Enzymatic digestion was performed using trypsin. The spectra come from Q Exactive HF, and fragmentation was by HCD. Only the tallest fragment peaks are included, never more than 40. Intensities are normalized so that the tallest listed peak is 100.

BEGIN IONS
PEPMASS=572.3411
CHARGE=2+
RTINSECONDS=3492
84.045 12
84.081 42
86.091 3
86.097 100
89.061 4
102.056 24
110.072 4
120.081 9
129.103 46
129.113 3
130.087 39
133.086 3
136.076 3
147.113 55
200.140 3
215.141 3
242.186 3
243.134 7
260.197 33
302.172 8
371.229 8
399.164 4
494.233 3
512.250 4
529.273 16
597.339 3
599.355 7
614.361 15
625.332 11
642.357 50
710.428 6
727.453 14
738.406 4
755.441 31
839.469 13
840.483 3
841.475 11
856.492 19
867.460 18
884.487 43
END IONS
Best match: [+43.0058]-RDTLLLELK
Match probability: 70%
Could also be: something else, 30%
Marked peaks:
147.113  y1
260.197  y2
529.273  b4
642.357  b5
755.441  b6
884.487  b7
129.103  y1-H2O
130.087  y1-NH3
242.186  y2-H2O
371.229  y3-H2O
399.164  b3-NH3
512.250  b4-NH3
625.332  b5-NH3
867.460  b7-NH3
614.361  a5
856.492  a7
215.141  int TL
243.134  int LE
84.045  immonium E-H2O
84.081  immonium K-NH3
86.097  immonium L/I
102.056  immonium E
129.113  immonium R